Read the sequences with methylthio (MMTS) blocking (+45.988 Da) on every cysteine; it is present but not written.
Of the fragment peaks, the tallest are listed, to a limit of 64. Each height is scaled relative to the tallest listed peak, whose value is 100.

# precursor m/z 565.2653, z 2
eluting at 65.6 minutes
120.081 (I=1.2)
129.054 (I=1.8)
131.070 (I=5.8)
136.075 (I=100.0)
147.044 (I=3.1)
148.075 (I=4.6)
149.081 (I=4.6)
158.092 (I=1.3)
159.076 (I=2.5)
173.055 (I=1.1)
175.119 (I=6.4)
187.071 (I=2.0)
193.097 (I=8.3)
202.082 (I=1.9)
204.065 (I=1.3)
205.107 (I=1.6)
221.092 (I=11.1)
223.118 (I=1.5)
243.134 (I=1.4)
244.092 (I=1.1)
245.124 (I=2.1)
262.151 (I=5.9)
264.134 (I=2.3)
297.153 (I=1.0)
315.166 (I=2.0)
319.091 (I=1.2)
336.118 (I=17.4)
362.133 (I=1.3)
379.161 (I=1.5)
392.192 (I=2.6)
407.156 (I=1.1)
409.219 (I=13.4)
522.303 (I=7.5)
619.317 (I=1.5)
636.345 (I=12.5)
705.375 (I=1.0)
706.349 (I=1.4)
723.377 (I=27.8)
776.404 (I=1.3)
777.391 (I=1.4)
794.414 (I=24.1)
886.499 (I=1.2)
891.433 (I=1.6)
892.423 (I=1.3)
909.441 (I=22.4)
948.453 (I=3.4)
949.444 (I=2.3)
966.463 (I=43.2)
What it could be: {"YGDASNIFSR": "very strong"}
Modifications: none | Chemical formula: C49H72N14O17 | Precursor mass error: -3.5 ppm | Residues the ladder does not order: none
Annotation:
| m/z | ion |
|---|---|
| 120.081 | imm F |
| 136.075 | imm Y |
| 158.092 | y1-NH3 |
| 159.076 | internal AS |
| 173.055 | internal GD |
| 175.119 | y1 |
| 187.071 | internal DA |
| 193.097 | a2 |
| 202.082 | internal SN |
| 221.092 | b2 |
| 244.092 | internal GDA |
| 245.124 | y2-NH3 |
| 262.151 | y2 |
| 297.153 | internal SNI-H2O |
| 315.166 | internal SNI |
| 336.118 | b3 |
| 379.161 | a4 |
| 392.192 | y3-NH3 |
| 407.156 | b4 |
| 409.219 | y3 |
| 522.303 | y4 |
| 619.317 | y5-NH3 |
| 636.345 | y5 |
| 706.349 | y6-NH3 |
| 723.377 | y6 |
| 776.404 | y7-H2O |
| 777.391 | y7-NH3 |
| 794.414 | y7 |
| 891.433 | y8-H2O |
| 892.423 | y8-NH3 |
| 909.441 | y8 |
| 948.453 | y9-H2O |
| 949.444 | y9-NH3 |
| 966.463 | y9 |

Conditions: The sample analysed here came from Marchantia polymorpha. Protein digestion was performed with trypsin. MS2 spectra: HCD, acquired on Orbitrap Exploris 480.